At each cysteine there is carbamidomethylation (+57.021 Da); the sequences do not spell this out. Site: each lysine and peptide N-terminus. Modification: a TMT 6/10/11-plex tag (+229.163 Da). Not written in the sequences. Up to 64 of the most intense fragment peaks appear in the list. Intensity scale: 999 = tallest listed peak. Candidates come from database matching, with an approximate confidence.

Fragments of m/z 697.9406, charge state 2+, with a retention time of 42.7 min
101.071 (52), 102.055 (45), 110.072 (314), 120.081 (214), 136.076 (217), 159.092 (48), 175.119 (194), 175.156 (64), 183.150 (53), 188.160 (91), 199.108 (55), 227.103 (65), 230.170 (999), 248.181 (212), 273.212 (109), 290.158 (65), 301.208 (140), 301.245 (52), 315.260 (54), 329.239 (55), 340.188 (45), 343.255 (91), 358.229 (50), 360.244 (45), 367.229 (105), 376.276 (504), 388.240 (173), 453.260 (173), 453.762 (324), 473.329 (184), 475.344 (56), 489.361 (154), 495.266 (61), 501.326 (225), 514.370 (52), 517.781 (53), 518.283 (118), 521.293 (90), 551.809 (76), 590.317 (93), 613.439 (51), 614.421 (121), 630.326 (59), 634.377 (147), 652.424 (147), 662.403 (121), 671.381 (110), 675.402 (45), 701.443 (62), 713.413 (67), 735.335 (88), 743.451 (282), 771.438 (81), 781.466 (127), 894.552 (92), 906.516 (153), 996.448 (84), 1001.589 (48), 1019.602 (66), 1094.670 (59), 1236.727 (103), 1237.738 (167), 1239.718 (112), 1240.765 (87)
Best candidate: ASLIEYIK
Confidence in the match: 0.99
Modified residues: only the fixed ones
Chemical formula: C60[13C]8H113N11[15N]2O17
Theoretical neutral mass: 1393.8586 Da
Precursor error: +5.7 ppm
Share of listed intensity explained: 46%
Bond coverage: 7 of 7
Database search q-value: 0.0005
Organism: Homo sapiens
Precursor neutral mass: 1393.867 Da
Fragment annotation: 376.276 = y1; 489.361 = y2; 652.424 = y3; 781.466 = y4; 894.552 = y5; 1094.670 = y7; 301.208 = b1; 388.240 = b2; 501.326 = b3; 743.451 = b5; 906.516 = b6; 1019.602 = b7; 1001.589 = b7-H2O; 273.212 = a1; 360.244 = a2; 473.329 = a3; 102.055 = imm. E; 136.076 = imm. Y; 230.170 = whole tag

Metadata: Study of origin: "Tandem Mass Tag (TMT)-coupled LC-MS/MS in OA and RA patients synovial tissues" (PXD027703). Species of origin: Homo sapiens. Quantitative proteomics comparing synovial tissue from rheumatoid arthritis and osteoarthritis patients undergoing joint replacement. Patient samples were pooled into three groups per disease, TMT-labelled, combined into one multiplex and fractionated by high pH reversed phase; each run is one fraction of the mixed sample. Conditions of this sample: run type: fraction series; material: synovial tissue; mixed groups: rheumatoid arthritis pools and osteoarthritis pools; extract: high pH reversed-phase peptide fraction. The proteins were cleaved with trypsin. Note that the data were acquired on Q Exactive with HCD fragmentation.